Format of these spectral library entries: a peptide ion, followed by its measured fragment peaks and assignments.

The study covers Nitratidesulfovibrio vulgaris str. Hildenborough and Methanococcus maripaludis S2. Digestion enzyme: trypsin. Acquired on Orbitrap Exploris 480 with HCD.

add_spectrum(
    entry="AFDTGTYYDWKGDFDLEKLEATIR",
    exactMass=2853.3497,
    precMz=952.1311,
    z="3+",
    ms2={105.780: 1252, 110.072: 2458, 120.081: (7321, "imm. F"), 129.103: 5758, 136.076: (2742, "imm. Y"), 159.091: (1408, "imm. W"), 175.120: (2789, "y1"), 186.088: 1551, 191.119: (10000, "a2"), 195.089: 2228, 217.083: (1523, "DT internal"), 219.114: (4151, "b2"), 263.104: (1728, "FD internal"), 288.205: (1113, "y2"), 334.141: (4307, "b3"), 415.761: (1734, "y7²⁺"), 435.188: (1839, "b4"), 460.291: (2401, "y4"), 536.825: (1775, "y9²⁺"), 547.304: 1956, 565.315: 3142, 575.247: (1155, "b6-H2O"), 589.334: (4153, "y5"), 593.261: (1296, "b6"), 667.876: (2475, "y11²⁺"), 702.419: (6441, "y6"), 738.309: (1254, "b7-H2O"), 753.898: (3326, "y13²⁺"), 788.393: 1309, 807.405: 1650, 807.724: 1256, 817.945: (3795, "y14²⁺"), 830.518: (3444, "y7"), 841.087: (3083, "y21³⁺"), 873.429: 1234, 879.427: (3140, "y22³⁺"), 901.989: (1354, "y15-H2O²⁺"), 910.985: (7738, "y15²⁺"), 928.451: (1464, "y23³⁺"), 942.494: 1078, 942.984: 3898, 946.126: (2965, "precursor-H2O³⁺"), 946.778: 1213, 959.547: 3882, 968.500: (5720, "y16²⁺"), 1050.033: (7982, "y17²⁺"), 1051.010: 1863, 1072.644: (2357, "y9"), 1131.568: (7178, "y18²⁺"), 1182.095: (3903, "y19²⁺"), 1187.624: 1221, 1201.603: (2025, "y20-H2O²⁺"), 1210.577: 7953, 1211.601: 2696, 1261.099: 4575, 1309.656: 1544, 1310.109: 2266, 1318.615: 7746, 1334.743: (1838, "y11"), 1336.667: 2336, 1337.664: 6209, 1339.652: 1392, 1506.786: (4130, "y13"), 1595.797: 1188}
)
Reliability: very high, 99%